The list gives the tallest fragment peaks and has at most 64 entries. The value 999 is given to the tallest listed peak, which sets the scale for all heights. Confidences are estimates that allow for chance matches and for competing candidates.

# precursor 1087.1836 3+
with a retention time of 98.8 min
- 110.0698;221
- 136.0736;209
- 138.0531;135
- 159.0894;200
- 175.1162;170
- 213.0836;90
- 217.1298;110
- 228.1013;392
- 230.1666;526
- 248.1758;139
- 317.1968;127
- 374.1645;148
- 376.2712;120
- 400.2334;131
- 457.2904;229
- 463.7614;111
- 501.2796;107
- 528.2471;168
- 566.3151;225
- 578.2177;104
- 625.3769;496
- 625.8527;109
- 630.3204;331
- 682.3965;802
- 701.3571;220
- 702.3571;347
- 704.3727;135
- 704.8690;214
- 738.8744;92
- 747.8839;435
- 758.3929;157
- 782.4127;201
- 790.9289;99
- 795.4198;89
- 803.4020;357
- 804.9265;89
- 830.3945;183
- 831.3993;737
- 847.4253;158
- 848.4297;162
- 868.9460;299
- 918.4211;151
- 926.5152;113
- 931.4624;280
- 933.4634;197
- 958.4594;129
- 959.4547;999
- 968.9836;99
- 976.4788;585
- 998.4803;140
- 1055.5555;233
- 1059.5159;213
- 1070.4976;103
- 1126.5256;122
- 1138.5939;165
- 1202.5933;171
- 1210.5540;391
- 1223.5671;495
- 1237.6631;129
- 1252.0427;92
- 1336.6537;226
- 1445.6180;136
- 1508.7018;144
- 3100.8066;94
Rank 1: [TMT6plex]-GLGPAGPFEM[Oxidation]VYWTGDIPAHDVWQQSR
Certainty: 99%
Modified residues: a TMT 6/10/11-plex tag on the N-terminus and oxidation on M10; Precursor mass error: -14.4 ppm; Source protein: Sphingomyelin phosphodiesterase (Smpd1, Q04519); Residues: 261-287; Protein's organism: Mus musculus; Precursor neutral mass: 3258.529 Da; Residues the ladder does not order: G1-G3, P4-A5, P7-F8, V11-T14, G15-D16, V22-S26
Peak assignments: immonium H at 110.0698, immonium Y at 136.0736, immonium W at 159.0894, y1 at 175.1162, tag ion at 230.1666, int PFE at 374.1645, b3 at 457.2904, y8++ at 528.2471, b5 at 625.3769, b6 at 682.3965, y6 at 803.4020, y7 at 918.4211, b8 at 926.5152, b9 at 1055.5555, y9 at 1126.5256, b10-CH4SO at 1138.5939, b10 at 1202.5933, y10 at 1223.5671, b11-CH4SO at 1237.6631, y11 at 1336.6537, y13 at 1508.7018

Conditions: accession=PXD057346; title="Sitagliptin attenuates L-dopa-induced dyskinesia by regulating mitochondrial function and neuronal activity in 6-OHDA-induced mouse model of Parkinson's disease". Biological source: Mus musculus. The sample: run type: fraction series; material: striatum; mixed conditions: vehicle + L-dopa and sitagliptin + L-dopa; fraction: fraction 11. The proteins were cleaved with trypsin. The instrument was Orbitrap Exploris 240, and the fragmentation method was HCD.